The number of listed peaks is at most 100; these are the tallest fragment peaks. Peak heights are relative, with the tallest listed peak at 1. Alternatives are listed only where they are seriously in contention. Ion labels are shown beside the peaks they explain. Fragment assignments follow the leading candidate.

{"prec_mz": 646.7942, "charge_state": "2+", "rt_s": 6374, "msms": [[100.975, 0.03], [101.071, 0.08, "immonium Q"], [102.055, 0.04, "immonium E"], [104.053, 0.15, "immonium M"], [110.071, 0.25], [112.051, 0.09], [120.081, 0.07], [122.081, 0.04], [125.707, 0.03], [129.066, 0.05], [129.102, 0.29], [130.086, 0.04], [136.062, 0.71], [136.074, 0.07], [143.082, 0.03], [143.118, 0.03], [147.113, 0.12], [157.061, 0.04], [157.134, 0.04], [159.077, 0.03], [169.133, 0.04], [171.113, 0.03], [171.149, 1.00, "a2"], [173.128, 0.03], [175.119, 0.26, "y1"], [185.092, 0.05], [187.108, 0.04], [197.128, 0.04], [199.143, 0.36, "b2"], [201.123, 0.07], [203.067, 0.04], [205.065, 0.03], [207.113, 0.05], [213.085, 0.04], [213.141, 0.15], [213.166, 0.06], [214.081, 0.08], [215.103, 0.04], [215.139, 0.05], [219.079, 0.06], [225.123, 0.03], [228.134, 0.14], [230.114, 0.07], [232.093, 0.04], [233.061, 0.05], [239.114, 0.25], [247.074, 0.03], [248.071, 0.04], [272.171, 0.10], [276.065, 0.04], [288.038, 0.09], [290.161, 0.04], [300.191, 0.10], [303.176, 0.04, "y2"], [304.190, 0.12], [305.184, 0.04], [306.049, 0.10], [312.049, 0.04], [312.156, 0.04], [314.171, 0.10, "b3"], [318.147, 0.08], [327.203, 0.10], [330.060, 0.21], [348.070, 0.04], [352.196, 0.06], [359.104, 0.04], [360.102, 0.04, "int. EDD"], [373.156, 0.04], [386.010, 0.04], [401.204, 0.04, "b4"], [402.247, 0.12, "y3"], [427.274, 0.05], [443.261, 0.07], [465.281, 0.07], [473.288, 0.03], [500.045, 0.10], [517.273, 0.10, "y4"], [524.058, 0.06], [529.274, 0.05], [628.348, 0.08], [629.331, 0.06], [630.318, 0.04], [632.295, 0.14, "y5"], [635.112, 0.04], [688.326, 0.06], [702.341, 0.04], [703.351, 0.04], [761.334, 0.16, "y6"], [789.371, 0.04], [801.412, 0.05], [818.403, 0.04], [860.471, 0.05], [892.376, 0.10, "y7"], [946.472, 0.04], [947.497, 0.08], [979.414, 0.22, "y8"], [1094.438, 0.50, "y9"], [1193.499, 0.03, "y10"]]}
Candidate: VVDSMEDDVQR
Certainty: 0.99
Elemental formula: C51H85N15O22S
Calculated monoisotopic mass: 1291.5714 Da
Precursor mass error: +1.9 ppm
Intensity explained: 37%
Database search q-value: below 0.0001
Observed mass: 1291.574 Da

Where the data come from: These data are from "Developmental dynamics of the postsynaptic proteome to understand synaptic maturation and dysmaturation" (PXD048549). The study covers Callithrix jacchus and Mus musculus. Sample details: health: normal; time: adult; extract: postsynaptic density fraction. The digest was prepared with trypsin. The fragmentation method was HCD, and the measurements were made on Q Exactive HF-X.